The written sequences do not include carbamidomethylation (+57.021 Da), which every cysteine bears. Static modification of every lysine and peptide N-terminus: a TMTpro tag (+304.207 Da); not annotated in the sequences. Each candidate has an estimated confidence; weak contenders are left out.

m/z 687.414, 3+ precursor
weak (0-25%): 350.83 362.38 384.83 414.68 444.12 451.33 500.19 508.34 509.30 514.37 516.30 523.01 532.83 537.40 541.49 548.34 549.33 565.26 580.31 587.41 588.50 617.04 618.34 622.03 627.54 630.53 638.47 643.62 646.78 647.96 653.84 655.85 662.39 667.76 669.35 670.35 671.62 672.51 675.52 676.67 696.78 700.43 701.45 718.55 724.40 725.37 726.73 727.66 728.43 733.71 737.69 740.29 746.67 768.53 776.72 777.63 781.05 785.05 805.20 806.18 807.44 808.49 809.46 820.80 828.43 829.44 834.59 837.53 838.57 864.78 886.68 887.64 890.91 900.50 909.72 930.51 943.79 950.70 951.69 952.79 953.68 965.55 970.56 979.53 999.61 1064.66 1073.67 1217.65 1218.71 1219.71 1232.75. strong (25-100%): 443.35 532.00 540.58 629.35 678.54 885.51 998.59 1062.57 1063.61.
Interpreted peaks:
587.41: y5
724.40: y6 +H
837.53: y7 +L
965.55: y8 +Q
1062.57: y9 +P
532.00: y9(2+)
588.50: y10(2+) +L
1232.75: y11 +G
617.04: y11(2+)
516.30: b3 +GPG
629.35: b4 +L
700.43: b5 +A
885.51: b7 +QG
443.35: b7(2+)
998.59: b8 +L
548.34: b9(2+) +P
669.35: b11(2+) +QL
737.69: b12(2+) +H
781.05: b13(2+) +S
943.79: b16(2+) +LVL
828.43: b6 or b14-18(2+)
630.53: b4 isotope
701.45: b5 isotope
725.37: y6 isotope
838.57: y7 isotope
886.68: b7 isotope
999.61: b8 isotope
1063.61: y9 isotope
Assignment: GPGLAQGLPQLHSLVLR
Conf.: 99%
Mods: only the fixed ones; Matched intensity: 55%; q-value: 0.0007; Taxon: Homo sapiens; Measured neutral mass: 2059.220 Da

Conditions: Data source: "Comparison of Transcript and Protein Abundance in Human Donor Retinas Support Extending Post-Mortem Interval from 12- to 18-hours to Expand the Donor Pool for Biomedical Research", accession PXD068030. The biological source of the sample is Homo sapiens. Sample details: material: retina (macular punch inferior to fovea); mixed in multiplex: post-mortem interval 12 h and 18 h, 7 donors; fraction: high pH fraction 32% acetonitrile. Peptides were produced with trypsin as the protease. Fragment spectra were generated by CID and measured on Orbitrap Eclipse. Expect fragment mass errors of up to 0.5 m/z.